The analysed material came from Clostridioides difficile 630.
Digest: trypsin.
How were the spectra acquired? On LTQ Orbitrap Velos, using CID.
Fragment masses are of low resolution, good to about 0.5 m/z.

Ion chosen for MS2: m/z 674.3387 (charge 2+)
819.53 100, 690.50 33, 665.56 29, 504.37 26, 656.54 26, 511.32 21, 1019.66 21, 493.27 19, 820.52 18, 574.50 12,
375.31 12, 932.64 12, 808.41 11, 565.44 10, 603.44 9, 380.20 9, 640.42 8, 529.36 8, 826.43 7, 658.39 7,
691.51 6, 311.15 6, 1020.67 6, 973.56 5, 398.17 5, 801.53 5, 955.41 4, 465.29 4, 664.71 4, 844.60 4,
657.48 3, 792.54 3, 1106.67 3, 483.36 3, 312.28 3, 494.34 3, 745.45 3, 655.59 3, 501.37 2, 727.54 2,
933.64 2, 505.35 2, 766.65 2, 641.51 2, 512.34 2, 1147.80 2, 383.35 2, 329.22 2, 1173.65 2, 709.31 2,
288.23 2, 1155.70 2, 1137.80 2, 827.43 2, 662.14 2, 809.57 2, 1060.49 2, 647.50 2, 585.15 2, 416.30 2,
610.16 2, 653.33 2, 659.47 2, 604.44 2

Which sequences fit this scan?
EAQSIESVESLR
Estimated confidence: firm

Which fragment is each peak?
{"288.23": "y2 +LR", "375.31": "y3 +S", "504.37": "y4 +E", "603.44": "y5 +V", "690.50": "y6 +S", "819.53": "y7 +E", "932.64": "y8 +I", "1019.66": "y9 +S", "1147.80": "y10 +Q", "574.50": "y10²⁺", "329.22": "b3 +EAQ", "416.30": "b4 +S", "529.36": "b5 +I", "658.39": "b6 +E", "745.45": "b7 +S", "844.60": "b8 +V", "973.56": "b9 +E", "1060.49": "b10 +S", "1173.65": "b11 +L", "801.53": "y7-H2O", "565.44": "y10-H2O²⁺", "311.15": "b3-H2O", "398.17": "b4-H2O", "511.32": "b5-H2O", "640.42": "b6-H2O", "727.54": "b7-H2O", "826.43": "b8-H2O", "1155.70": "b11-H2O", "501.37": "a5", "665.56": "parent-H2O²⁺", "505.35": "y4 13C", "604.44": "y5 13C", "659.47": "b6 13C", "691.51": "y6 13C", "820.52": "y7 13C", "933.64": "y8 13C", "1020.67": "y9 13C"}